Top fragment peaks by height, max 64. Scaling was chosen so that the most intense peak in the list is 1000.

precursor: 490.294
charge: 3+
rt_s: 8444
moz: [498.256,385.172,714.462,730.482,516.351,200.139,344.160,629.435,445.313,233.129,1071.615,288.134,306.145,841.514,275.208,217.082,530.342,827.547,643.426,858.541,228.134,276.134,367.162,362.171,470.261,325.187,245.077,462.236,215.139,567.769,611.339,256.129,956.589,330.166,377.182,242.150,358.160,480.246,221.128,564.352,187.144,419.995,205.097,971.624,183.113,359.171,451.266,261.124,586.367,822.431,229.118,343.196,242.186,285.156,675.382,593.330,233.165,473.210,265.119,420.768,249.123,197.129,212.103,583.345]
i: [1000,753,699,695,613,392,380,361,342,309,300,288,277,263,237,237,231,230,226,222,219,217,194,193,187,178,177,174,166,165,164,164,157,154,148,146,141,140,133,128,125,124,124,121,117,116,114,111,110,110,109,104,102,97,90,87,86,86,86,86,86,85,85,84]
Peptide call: PASEILQTLAGLKK, probability 99%
Formula: C66H117N17O20
Calculated mass: 1467.8661 Da
Intensity explained: 53%
Backbone bonds with an ion: 9 of 13
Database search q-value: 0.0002
Protein: Alpha oxoglutarate ferredoxin oxidoreductase, alpha subunit (CT0163, Q8KG07)
Organism: Chlorobaculum tepidum
Neutral mass: 1467.860 Da
Specificity: one end was not made by the enzyme
Peaks accounted for: [(275.21, "y(2)"), (445.31, "y(4)"), (516.35, "y(5)"), (629.44, "y(6)"), (730.48, "y(7)"), (858.54, "y(8)"), (971.62, "y(9)"), (256.13, "b(3)"), (385.17, "b(4)"), (498.26, "b(5)"), (611.34, "b(6)"), (841.51, "y(8)-17"), (420.77, "y(8)-18^2+"), (367.16, "b(4)-18"), (480.25, "b(5)-18"), (593.33, "b(6)-18"), (822.43, "b(8)-18"), (228.13, "a(3)"), (470.26, "a(5)"), (583.35, "a(6)"), (187.14, "TL-28 internal"), (197.13, "TL-18 internal"), (215.14, "TL internal"), (217.08, "SE internal"), (242.15, "LQ internal"), (242.19, "LK internal"), (325.19, "LQT-18 internal"), (330.17, "SEI internal"), (343.20, "LQT internal")]

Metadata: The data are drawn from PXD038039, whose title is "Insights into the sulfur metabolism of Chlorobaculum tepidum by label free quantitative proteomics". The sample under study is from Chlorobaculum tepidum TLS. Protease: trypsin. Ions fragmented via HCD.